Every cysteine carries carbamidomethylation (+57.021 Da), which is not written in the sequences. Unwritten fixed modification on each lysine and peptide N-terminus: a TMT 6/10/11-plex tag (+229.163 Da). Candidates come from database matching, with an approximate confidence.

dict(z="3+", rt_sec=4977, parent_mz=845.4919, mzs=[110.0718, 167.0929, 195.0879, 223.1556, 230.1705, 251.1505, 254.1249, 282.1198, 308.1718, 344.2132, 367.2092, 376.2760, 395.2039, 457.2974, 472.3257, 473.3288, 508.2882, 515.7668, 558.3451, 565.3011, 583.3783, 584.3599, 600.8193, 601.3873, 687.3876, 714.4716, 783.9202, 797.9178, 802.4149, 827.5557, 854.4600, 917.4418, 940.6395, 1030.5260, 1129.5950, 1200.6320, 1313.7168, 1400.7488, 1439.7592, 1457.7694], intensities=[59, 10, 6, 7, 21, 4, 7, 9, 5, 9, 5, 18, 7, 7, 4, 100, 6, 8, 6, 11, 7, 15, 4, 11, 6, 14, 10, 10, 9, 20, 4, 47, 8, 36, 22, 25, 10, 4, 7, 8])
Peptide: NLTEDDLVAISGHILLQPK
Reliability: 99%
Modifications: only the fixed ones
Theoretical neutral mass: 2533.4521 Da
Precursor error: +0.7 ppm
Bonds covered: 18 of 18
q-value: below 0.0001
Order not shown by the fragments: none
Interpreted peaks: 110.0718 -> H immonium, 167.0929 -> internal-GH-CO, 195.0879 -> internal-GH, 223.1556 -> internal-HI-CO, 230.1705 -> tag ion, 251.1505 -> internal-HI, 282.1198 -> internal-SGH, 308.1718 -> internal-GHI, 344.2132 -> b1, 376.2760 -> y1, 395.2039 -> internal-ISGH, 457.2974 -> b2, 473.3288 -> y2, 558.3451 -> b3, 583.3783 -> y3-H2O, 584.3599 -> y3-NH3, 601.3873 -> y3, 687.3876 -> b4, 714.4716 -> y4, 797.9178 -> b13^2+, 802.4149 -> b5, 827.5557 -> y5, 854.4600 -> b14^2+, 917.4418 -> b6, 940.6395 -> y6, 1030.5260 -> b7, 1129.5950 -> b8, 1200.6320 -> b9, 1313.7168 -> b10, 1400.7488 -> b11, 1439.7592 -> b12-H2O, 1457.7694 -> b12

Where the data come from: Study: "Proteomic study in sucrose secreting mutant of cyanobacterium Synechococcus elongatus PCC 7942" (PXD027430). Taxonomy: Synechococcus elongatus PCC 7942 = FACHB-805. Recorded for this sample: strain: PCC 7942. For digestion, trypsin was used. Data were collected on Q Exactive HF.